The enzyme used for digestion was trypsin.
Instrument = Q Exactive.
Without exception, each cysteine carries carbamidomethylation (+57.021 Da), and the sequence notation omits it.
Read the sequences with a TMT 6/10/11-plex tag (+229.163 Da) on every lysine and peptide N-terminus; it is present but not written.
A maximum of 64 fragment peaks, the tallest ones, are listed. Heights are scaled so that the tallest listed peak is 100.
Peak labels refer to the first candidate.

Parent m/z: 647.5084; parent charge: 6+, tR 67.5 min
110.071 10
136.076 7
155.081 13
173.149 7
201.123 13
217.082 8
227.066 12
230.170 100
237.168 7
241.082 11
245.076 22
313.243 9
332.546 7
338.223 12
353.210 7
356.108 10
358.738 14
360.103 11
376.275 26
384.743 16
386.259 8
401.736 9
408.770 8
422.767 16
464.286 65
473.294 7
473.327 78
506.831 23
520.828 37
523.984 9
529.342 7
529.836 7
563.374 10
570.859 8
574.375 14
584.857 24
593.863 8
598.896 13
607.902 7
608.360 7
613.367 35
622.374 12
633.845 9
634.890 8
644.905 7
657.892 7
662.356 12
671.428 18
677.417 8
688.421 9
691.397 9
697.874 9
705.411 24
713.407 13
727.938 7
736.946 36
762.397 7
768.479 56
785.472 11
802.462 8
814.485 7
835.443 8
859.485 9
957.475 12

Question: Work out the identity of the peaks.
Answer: 376.275: y1+ | 473.327: y2+ | 237.168: y2++ | 574.375: y3+ | 671.428: y4+ | 768.479: y5+ | 384.743: y5++ | 563.374: y6++ | 644.905: y7++ | 688.421: y8++ | 736.946: y9++ | 785.472: y10++ | 523.984: y10+++ | 358.738: b2++ | 422.767: b3++ | 633.845: b6++ | 662.356: b7++ | 697.874: b8++ | 762.397: b9++ | 727.938: y9-H2O++ | 464.286: b4-H3PO4++ | 520.828: b5-H3PO4++ | 584.857: b6-H3PO4++ | 613.367: b7-H3PO4++ | 713.407: b9-H3PO4++ | 835.443: b11-H3PO4++ | 957.475: b13-H3PO4++ | 155.081: int. GP | 217.082: int. ED-CO | 227.066: int. ED-H2O | 245.076: int. ED | 360.103: int. DED | 608.360: int. SYK | 705.411: int. PSYK | 802.462: int. PPSYK | 136.076: imm Y | 230.170: cleaved tag

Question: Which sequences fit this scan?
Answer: KEQT[Phospho]LQGAEEDEDLEGPPSYKPPTPK
Match probability: 99%

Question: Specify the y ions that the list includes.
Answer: y1, y2, y3, y4, y5, y6, y7, y8, y9 and y10.

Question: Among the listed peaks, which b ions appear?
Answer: b2, b3, b6, b7, b8 and b9.

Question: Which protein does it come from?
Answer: Nectin-2 (NECTIN2, Q92692), residues 387 to 412.

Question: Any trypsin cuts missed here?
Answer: 1 missed: after K1.